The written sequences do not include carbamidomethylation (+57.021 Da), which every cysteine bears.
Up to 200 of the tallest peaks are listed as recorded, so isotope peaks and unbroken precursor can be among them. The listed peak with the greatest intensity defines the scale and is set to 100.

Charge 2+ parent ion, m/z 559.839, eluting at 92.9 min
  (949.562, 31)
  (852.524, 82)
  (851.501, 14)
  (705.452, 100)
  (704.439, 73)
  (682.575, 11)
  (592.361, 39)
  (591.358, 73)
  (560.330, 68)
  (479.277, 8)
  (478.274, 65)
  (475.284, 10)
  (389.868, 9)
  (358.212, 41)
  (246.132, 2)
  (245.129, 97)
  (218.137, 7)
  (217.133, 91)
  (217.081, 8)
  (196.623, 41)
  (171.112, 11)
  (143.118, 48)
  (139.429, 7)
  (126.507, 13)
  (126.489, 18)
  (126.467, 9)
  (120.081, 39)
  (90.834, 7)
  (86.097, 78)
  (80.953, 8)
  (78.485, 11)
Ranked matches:
  GIPFLLFVGR | near certain
Molecular formula: C56H87N13O11
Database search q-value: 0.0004
Taxon: Sordaria macrospora
Measured neutral mass: 1117.663 Da
Stretches of unproven order: G1-I2, F7-R10
Annotation:
* 86.097 = L/I immonium
* 120.081 = F immonium
* 143.118 = a2
* 171.112 = b2
* 217.133 = internal PF-CO
* 218.137 = internal PF-CO isotope
* 245.129 = internal PF
* 246.132 = internal PF isotope
* 358.212 = internal IPF
* 478.274 = y4
* 479.277 = y4 isotope
* 591.358 = y5
* 592.361 = y5 isotope
* 704.439 = y6
* 851.501 = y7

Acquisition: Species of origin: Sordaria macrospora. Sample details: strain: R19027 (wild type); genotype: wild type; genome: PRJNA391581; material: mycelium; time: 7 days; medium: BMM liquid medium; method: trypsin digestion, pH 8. Protease: trypsin.